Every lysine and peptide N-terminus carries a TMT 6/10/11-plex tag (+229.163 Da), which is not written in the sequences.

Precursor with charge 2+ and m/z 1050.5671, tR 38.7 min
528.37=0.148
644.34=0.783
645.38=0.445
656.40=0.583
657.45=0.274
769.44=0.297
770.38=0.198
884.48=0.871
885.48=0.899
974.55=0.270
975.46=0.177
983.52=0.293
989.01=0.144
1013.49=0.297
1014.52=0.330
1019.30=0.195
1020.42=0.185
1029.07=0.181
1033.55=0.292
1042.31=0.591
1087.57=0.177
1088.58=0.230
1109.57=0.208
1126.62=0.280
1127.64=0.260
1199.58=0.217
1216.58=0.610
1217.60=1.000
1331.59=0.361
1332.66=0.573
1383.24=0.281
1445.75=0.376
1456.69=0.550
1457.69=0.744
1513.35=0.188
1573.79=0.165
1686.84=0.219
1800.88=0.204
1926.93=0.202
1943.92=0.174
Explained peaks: 644.34 -> y5, 974.55 -> y8, 1087.57 -> y9, 1216.58 -> y10, 1331.59 -> y11, 528.37 -> b3, 656.40 -> b4, 769.44 -> b5, 884.48 -> b6, 1013.49 -> b7, 1126.62 -> b8, 1456.69 -> b11, 1199.58 -> y10-NH3, 1109.57 -> b8-NH3, 657.45 -> b4 isotope, 975.46 -> y8 isotope
Best match: ANLQIDQ[+0.9840]INTDLNLER (prob. 0.90)
Modified residues: deamidation on Q7 | Formula: C86[13C]4H151N24[15N]O32 | Theoretical neutral mass: 2099.1062 Da | Error: +6.4 ppm | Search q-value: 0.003 | From protein: Myosin-9 (MYH9, P35579) | Protein positions: 1755-1770 | Precursor neutral mass: 2099.120 Da

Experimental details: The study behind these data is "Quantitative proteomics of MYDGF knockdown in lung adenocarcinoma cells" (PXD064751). The analysed material came from Homo sapiens. Proteins were digested with trypsin. Precursors were fragmented using CID; instrument: Orbitrap Fusion Lumos. Fragment tolerance: 0.5 m/z.